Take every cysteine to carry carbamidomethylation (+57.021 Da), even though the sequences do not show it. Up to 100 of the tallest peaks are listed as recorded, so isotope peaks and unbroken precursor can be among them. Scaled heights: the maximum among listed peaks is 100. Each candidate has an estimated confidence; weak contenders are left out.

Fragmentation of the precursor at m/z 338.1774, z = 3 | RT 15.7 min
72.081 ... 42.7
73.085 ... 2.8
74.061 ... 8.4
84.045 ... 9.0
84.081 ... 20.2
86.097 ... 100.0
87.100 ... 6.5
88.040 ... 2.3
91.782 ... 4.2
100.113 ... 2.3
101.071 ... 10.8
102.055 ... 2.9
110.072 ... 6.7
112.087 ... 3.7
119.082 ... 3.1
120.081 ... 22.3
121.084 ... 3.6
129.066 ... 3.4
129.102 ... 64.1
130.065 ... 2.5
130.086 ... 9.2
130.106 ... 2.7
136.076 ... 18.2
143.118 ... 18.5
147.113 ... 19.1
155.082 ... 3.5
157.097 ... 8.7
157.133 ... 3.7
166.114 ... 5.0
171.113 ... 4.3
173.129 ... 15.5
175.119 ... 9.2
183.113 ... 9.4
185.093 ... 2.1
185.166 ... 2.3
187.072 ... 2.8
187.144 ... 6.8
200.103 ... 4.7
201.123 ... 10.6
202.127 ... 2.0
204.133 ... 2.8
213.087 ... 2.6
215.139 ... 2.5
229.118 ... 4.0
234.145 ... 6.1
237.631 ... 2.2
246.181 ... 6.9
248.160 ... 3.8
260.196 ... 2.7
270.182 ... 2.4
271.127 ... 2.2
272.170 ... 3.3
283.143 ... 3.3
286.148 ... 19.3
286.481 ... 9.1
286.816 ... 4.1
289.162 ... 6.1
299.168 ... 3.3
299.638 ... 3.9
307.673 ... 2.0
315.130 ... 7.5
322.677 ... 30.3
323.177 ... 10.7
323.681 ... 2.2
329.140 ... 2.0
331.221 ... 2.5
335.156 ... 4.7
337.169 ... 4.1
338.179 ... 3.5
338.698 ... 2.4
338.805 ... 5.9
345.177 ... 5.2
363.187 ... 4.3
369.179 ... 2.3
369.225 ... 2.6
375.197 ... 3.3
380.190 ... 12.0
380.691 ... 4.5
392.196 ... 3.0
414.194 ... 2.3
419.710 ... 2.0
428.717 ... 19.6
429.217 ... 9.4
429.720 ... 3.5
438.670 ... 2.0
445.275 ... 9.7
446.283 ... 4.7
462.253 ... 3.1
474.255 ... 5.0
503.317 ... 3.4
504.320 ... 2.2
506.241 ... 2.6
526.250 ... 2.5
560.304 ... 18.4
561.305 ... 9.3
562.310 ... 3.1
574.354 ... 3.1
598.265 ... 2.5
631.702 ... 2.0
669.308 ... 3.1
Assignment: GVPDSPERR [98%]
Mods: none
Elemental formula: C41H69N15O15
Error: +0.6 ppm
Share of listed intensity explained: 36%
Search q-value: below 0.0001
Order taken from the database: G1-V2, S5-E7
Fragment assignments:
| m/z | ion |
|---|---|
| 72.081 | imm. V |
| 73.085 | imm. V M+1 |
| 84.045 | imm. E-H2O |
| 88.040 | imm. D |
| 102.055 | imm. E |
| 112.087 | imm. R-NH3 |
| 129.102 | a2 |
| 130.106 | a2 M+1 |
| 157.097 | b2 |
| 166.114 | y2++ |
| 175.119 | y1 |
| 286.148 | y7+++ |
| 286.481 | y7+++ M+1 |
| 286.816 | y7+++ M+2 |
| 322.677 | y5++ |
| 323.177 | y5++ M+1 |
| 323.681 | y5++ M+2 |
| 331.221 | y2 |
| 338.179 | p+++ |
| 369.179 | b4 |
| 380.190 | y6++ |
| 380.691 | y6++ M+1 |
| 419.710 | b8++ |
| 428.717 | y7++ |
| 429.217 | y7++ M+1 |
| 429.720 | y7++ M+2 |

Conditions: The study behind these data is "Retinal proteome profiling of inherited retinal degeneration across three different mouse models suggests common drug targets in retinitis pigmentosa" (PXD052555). The sample was obtained from Mus musculus. Recorded for this sample: material: retina; genotype: Pde6b rd10 homozygous; health: retinitis pigmentosa model; time: postnatal day 38; setting: dark rearing to postnatal day 28, then cyclic light rearing for 9 days; sex: male. The protease here was trypsin. Measured on Q Exactive (HCD).